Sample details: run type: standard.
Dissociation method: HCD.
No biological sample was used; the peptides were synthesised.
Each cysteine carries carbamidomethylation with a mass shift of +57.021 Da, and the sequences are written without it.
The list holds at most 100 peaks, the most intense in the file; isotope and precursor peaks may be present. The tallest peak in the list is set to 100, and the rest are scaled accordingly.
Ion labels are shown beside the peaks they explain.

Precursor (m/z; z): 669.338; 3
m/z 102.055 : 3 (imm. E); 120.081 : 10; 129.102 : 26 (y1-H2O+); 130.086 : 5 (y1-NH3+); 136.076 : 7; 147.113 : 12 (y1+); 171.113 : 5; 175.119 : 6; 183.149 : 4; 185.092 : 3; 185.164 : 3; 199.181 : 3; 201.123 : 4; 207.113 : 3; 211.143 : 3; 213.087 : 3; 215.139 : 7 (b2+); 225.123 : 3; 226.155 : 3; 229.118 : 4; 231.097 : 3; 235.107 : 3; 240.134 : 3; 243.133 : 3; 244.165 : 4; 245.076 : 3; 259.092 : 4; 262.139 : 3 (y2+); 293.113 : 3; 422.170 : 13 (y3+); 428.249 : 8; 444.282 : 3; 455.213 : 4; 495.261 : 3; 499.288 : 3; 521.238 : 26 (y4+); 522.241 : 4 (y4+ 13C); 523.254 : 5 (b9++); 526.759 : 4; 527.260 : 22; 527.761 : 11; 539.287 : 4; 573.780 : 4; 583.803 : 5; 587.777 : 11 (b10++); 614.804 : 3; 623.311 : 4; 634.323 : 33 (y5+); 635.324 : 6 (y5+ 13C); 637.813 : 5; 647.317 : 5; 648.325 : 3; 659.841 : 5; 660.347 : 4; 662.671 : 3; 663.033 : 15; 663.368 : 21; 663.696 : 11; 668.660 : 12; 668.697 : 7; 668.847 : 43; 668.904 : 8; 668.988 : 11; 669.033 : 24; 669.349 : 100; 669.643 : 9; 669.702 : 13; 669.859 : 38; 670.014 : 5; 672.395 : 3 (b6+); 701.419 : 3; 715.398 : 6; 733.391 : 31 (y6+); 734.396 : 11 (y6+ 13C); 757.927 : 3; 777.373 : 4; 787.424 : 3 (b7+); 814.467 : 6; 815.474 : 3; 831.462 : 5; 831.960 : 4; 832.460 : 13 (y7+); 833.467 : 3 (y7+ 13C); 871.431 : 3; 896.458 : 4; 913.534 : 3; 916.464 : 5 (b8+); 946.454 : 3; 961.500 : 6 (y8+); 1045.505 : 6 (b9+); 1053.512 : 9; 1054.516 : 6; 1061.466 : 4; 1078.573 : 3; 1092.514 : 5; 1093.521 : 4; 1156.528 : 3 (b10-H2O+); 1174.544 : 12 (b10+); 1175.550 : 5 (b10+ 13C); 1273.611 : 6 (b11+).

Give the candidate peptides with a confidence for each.
LTKSELDEEEVVLVCDK
Certainty: firm, 99%